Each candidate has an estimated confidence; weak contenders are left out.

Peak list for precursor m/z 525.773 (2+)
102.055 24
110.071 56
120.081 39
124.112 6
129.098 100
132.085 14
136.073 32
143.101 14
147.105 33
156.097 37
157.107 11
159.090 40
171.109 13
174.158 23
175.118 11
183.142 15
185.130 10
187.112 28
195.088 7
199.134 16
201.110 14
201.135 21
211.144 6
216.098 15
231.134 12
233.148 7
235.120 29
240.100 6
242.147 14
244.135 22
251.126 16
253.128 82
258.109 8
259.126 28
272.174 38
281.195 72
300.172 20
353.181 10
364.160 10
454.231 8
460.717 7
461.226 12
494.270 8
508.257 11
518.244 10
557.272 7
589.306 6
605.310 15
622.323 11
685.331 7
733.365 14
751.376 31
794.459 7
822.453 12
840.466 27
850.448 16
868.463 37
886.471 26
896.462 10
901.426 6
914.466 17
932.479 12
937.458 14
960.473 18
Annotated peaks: 102.06 imm(E), 110.07 imm(H), 159.09 imm(W), 235.12 y2-H2O, 253.13 y2, 272.17 a2, 300.17 b2, 364.16 y3-NH3, 460.72 y7-NH3++, 494.27 y4, 557.27 b4, 605.31 y5-NH3, 622.32 y5, 733.37 y6-H2O, 751.38 y6, 937.46 y7
Top hit: IWEQLQPH
Chance of being right: 99%
PTMs: none | Elemental formula: C49H71N13O13 | Calculated monoisotopic mass: 1049.5294 Da | Matched intensity: 31% | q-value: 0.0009 | Termini: one end was not made by the enzyme | Residues whose order the peaks leave open: L5-Q6, P7-H8

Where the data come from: Enzyme: trypsin.